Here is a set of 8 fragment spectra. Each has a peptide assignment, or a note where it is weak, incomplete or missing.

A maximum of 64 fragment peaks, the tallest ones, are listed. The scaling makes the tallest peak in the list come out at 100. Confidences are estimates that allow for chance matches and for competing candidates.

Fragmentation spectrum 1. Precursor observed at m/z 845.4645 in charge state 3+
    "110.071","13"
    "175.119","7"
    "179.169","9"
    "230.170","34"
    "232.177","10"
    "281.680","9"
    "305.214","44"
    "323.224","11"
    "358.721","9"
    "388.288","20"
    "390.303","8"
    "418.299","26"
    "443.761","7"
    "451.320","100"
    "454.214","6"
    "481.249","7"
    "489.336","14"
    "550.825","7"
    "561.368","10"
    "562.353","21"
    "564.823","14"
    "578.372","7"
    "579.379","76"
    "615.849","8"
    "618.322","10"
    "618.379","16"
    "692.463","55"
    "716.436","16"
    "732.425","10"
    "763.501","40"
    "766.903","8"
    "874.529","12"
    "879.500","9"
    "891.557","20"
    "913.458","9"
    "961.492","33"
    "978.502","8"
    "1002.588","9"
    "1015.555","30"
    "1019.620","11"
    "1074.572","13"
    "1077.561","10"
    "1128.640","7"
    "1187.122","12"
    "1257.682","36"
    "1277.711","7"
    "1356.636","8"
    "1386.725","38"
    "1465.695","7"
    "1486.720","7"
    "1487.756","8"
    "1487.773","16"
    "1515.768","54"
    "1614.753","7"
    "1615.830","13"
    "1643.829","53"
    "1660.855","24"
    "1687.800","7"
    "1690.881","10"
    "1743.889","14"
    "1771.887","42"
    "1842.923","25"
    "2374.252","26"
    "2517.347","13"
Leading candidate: [+304.2071]-C[+45.9877]K[+304.2071]Q[+0.9840]LEEEQQALQK[+304.2071] - fairly high
Fragment annotation:
ion	m/z
y2-NH3^2	281.680
tag ion	305.214
b2^2	443.761
y1	451.320
b1	454.214
y2-H2O	561.368
y2-NH3	562.353
b4^2	564.823
y2	579.379
y3	692.463
y4	763.501
y5-NH3	874.529
y5	891.557
b10-NH3^2	913.458
b11^2	978.502
y6-NH3	1002.588
b3	1015.555
y6	1019.620
b4	1128.640
b5	1257.682
y8	1277.711
b6	1386.725
a7	1487.773
b7	1515.768
a8	1615.830
b8	1643.829
a9	1743.889
b9	1771.887
b10	1842.923

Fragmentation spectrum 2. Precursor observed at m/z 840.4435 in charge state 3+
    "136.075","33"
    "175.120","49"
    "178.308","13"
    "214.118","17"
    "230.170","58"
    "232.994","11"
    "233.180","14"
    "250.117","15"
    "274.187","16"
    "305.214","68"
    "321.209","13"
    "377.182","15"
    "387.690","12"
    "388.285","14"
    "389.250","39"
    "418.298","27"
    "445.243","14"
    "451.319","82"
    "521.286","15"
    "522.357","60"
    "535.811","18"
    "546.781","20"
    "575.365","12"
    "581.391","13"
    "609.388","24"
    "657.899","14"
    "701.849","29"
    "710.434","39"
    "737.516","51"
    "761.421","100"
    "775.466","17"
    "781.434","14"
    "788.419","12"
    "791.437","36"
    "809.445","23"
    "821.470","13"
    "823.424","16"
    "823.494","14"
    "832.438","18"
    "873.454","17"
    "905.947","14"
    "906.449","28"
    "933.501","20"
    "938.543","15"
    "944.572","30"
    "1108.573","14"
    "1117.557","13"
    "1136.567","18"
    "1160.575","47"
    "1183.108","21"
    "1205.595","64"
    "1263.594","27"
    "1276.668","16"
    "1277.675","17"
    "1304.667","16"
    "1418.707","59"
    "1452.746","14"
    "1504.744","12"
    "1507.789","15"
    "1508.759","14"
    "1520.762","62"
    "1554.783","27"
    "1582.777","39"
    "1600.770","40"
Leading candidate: [+304.2071]-NRADQW[+15.9949]NVNYVETSAK[+304.2071] - medium
Fragment annotation:
ion	m/z
imm. Y	136.075
tag ion	305.214
int(VNY)	377.182
b5^2	445.243
y1	451.319
y2	522.357
y3	609.388
y4	710.434
b4	761.421
y5-H2O	821.470
y6	938.543
b7	1205.595
a8	1276.668
a8+i	1277.675
b8	1304.667
b9	1418.707

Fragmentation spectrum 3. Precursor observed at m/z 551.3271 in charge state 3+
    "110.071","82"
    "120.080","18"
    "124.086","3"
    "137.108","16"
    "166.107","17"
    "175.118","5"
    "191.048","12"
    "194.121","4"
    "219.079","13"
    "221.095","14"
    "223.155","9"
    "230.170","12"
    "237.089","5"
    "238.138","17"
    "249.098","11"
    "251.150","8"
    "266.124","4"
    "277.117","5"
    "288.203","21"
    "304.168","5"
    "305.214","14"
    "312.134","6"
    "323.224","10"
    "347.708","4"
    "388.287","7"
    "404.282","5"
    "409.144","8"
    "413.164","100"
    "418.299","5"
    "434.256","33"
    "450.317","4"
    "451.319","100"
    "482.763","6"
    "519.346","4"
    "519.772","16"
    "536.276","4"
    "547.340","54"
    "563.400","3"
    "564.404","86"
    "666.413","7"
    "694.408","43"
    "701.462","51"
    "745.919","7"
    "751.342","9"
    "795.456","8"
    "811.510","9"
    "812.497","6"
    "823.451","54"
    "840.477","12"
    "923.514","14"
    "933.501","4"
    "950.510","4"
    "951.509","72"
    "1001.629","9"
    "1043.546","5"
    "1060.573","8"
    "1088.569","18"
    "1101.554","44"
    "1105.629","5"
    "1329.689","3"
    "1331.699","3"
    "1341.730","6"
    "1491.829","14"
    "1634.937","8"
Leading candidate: [+304.2071]-EIFEQHLK[+304.2071] - high
Backbone bonds with an ion: 7 of 7
Fragment annotation:
ion	m/z
imm. H	110.071
imm. F	120.080
int(HL-CO)	223.155
int(HL)	251.150
int(QH)	266.124
int(FE)	277.117
tag ion	305.214
b1	434.256
y1	451.319
a2	519.346
b6-NH3^2	536.276
b2	547.340
y2	564.404
a3	666.413
b3	694.408
y3	701.462
a4	795.456
y4-H2O	811.510
y4-NH3	812.497
b4	823.451
a5	923.514
b5-H2O	933.501
b5	951.509
a6	1060.573
b6	1088.569
y6	1105.629

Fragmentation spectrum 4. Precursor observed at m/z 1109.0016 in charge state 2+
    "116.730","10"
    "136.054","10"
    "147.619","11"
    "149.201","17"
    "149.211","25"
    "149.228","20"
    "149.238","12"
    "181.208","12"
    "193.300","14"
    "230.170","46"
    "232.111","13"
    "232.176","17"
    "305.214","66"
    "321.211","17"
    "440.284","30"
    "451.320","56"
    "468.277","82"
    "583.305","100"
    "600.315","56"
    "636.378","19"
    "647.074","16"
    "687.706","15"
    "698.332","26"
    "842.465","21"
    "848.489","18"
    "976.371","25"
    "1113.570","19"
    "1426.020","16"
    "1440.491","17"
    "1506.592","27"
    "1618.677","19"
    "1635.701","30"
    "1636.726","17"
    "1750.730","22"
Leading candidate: [+304.2071]-YN[+0.9840]DC[+45.9877]EQGSQQLC[+45.9877]K[+304.2071] - fairly high
Fragment annotation:
ion	m/z
tag ion	305.214
a1	440.284
y1	451.320
b1	468.277
b2	583.305
y2	600.315
b3	698.332
b5	976.371
y7	1113.570

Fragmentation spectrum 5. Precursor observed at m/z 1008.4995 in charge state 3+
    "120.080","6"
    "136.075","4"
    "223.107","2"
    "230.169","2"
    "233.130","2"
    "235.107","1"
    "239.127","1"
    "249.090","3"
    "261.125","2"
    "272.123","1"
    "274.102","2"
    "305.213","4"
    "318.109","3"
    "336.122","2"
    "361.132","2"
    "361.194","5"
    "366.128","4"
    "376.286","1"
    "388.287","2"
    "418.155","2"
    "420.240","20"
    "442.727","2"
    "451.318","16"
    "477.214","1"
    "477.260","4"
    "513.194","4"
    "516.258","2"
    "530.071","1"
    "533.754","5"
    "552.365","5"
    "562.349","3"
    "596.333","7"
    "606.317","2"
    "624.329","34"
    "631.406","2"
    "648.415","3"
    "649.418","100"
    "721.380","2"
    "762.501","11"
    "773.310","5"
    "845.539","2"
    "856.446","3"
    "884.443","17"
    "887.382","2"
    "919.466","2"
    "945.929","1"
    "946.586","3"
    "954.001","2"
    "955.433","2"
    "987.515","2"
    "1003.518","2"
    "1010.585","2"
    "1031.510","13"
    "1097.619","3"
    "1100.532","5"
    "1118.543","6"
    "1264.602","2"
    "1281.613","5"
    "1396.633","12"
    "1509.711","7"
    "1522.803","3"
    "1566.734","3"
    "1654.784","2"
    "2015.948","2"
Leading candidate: [+304.2071]-N[+0.9840]GFPYFSYDLGSGDTSTM[+15.9949]IPTK[+304.2071] - high
Backbone bonds with an ion: 17 of 21
Fragment annotation:
ion	m/z
imm. F	120.080
imm. Y	136.075
int(PY-CO)	233.130
int(FS)	235.107
int(TM[+15.9949])	249.090
int(PY)	261.125
int(GDT)	274.102
tag ion	305.213
int(STM[+15.9949]-H2O)	318.109
int(STM[+15.9949])	336.122
int(SGDT)	361.132
int(SYD)	366.128
b1	420.240
y1	451.318
b2	477.260
int(FSYD)	513.194
y2	552.365
a3	596.333
b3-H2O	606.317
b3	624.329
y3-H2O	631.406
y3	649.418
b4	721.380
y4	762.501
int(PYFSYD)	773.310
y5-CH4SO	845.539
a5	856.446
b5	884.443
y6-CH4SO	946.586
a6	1003.518
y6	1010.585
b6	1031.510
y7	1097.619
b7-H2O	1100.532
b7	1118.543
b8	1281.613
b9	1396.633
b10	1509.711
b11	1566.734

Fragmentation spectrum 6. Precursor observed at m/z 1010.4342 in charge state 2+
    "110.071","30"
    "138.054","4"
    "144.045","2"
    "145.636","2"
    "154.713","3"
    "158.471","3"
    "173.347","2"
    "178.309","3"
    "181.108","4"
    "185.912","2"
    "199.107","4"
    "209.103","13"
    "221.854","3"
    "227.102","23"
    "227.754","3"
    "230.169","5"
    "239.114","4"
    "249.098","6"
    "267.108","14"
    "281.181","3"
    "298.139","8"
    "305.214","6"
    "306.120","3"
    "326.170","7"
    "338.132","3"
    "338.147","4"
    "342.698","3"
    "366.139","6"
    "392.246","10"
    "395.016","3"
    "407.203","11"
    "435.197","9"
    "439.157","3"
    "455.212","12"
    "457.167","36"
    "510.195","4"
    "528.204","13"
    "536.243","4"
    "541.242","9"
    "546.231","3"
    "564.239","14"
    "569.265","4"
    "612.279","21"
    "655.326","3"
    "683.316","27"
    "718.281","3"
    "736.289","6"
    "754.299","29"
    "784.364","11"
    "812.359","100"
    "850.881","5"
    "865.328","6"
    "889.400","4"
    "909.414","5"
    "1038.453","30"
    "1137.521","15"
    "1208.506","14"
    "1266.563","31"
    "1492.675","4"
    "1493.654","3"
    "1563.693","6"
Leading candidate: [+304.2071]-SC[+45.9877]AAEPEVEPEAHEGD - fairly high
Fragment annotation:
ion	m/z
imm. H	110.071
int(AH-CO)	181.108
int(EP-CO)	199.107
int(AH)	209.103
int(EP)	227.102
int(HE-CO)	239.114
int(HE-H2O)	249.098
int(HE)	267.108
int(AEP)	298.139
tag ion	305.214
int(PEV)	326.170
int(EAH)	338.147
b1	392.246
int(PEAH)	435.197
y4-H2O	439.157
int(EPEV)	455.212
y4	457.167
y5-H2O	510.195
y5	528.204
b2	541.242
int(PEAHE)	564.239
b3	612.279
a4	655.326
b4	683.316
y7-H2O	736.289
y7	754.299
a5	784.364
b5	812.359
b13^2	850.881
y8-H2O	865.328
b6	909.414
b7	1038.453
b8	1137.521
y11	1208.506
b9	1266.563
b12	1563.693

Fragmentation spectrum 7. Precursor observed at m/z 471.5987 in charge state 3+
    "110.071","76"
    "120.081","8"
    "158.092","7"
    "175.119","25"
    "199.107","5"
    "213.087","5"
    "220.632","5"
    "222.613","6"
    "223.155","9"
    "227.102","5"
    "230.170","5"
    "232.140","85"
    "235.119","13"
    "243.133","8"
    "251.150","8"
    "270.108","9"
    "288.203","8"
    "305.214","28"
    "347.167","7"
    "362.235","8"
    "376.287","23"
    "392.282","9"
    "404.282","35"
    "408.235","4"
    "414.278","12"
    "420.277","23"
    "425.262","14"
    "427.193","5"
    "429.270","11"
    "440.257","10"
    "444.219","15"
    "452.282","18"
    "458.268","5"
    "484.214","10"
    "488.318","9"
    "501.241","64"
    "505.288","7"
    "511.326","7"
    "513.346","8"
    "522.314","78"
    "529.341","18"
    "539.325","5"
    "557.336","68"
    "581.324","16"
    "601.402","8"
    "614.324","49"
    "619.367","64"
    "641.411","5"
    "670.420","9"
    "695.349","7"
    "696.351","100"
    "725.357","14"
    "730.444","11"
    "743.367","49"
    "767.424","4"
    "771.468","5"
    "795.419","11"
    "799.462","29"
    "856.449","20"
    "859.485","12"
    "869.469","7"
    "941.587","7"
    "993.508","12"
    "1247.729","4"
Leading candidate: [+304.2071]-VH[+15.9949]IEIGPDGR - low
Fragment annotation:
ion	m/z
imm. H	110.071
y1-NH3	158.092
y1	175.119
int(PD)	213.087
y4^2	222.613
y2	232.140
int(IE)	243.133
int(GPD)	270.108
tag ion	305.214
y3	347.167
a1	376.287
b1	404.282
y4-NH3	427.193
y4	444.219
y5-NH3	484.214
y5	501.241
a2	529.341
b2-H2O	539.325
b2	557.336
y6	614.324
b3	670.420
y7-H2O	725.357
y7	743.367
a4	771.468
b4	799.462
y8	856.449

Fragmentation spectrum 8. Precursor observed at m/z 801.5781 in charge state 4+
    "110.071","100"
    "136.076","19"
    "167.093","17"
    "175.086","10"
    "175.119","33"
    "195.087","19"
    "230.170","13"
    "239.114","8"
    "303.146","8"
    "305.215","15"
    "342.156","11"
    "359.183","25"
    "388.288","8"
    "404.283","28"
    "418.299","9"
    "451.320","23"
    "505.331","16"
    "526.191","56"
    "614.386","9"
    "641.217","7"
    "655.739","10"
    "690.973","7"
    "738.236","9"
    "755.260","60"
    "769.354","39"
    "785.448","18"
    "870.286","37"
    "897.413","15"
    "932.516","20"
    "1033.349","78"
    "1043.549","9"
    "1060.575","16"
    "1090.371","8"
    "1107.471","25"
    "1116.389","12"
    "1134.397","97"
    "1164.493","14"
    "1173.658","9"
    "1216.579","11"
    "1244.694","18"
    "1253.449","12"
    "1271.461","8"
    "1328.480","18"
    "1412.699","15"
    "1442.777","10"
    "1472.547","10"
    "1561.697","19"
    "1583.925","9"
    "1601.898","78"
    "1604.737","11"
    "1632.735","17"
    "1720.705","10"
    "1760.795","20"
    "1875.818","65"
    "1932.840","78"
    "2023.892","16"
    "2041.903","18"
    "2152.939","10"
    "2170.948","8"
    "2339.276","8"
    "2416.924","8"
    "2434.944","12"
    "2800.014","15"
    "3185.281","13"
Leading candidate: [+304.2071]-VTC[+45.9877]DGAYRPVC[+45.9877]AQDGHTYDNDC[+45.9877]W[+15.9949]R - low
Fragment annotation:
ion	m/z
imm. H	110.071
imm. Y	136.076
int(GH-CO)	167.093
y1	175.119
int(GH)	195.087
int(HT)	239.114
tag ion	305.215
y2-H2O	359.183
b1	404.283
b2	505.331
y3	526.191
y4	641.217
y10-H2O^2	655.739
y5-NH3	738.236
y5	755.260
b4	769.354
y6	870.286
b6	897.413
y7	1033.349
y8-H2O	1116.389
y8	1134.397
b8	1216.579
y9-H2O	1253.449
y9	1271.461
y10	1328.480
b10	1412.699
b11	1561.697
a12	1604.737
b12	1632.735
b13	1760.795
b14	1875.818
b15	1932.840
b17-H2O	2152.939
b17	2170.948
y20-H2O	2416.924
y20	2434.944
y23	2800.014

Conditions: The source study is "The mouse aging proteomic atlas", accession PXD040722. Biological source: Mus musculus. Tissue pulverised in liquid nitrogen; whole-tissue lysate in Laemmli buffer or low-soluble fraction after SDS/water washes; S-Trap trypsin digestion, TMT16plex labelling, high-pH RP fractionation; nano-LC C18 on Orbitrap Fusion Lumos, positive DDA. Digestion was done with trypsin. Mass spectrometer used: Orbitrap Fusion Lumos.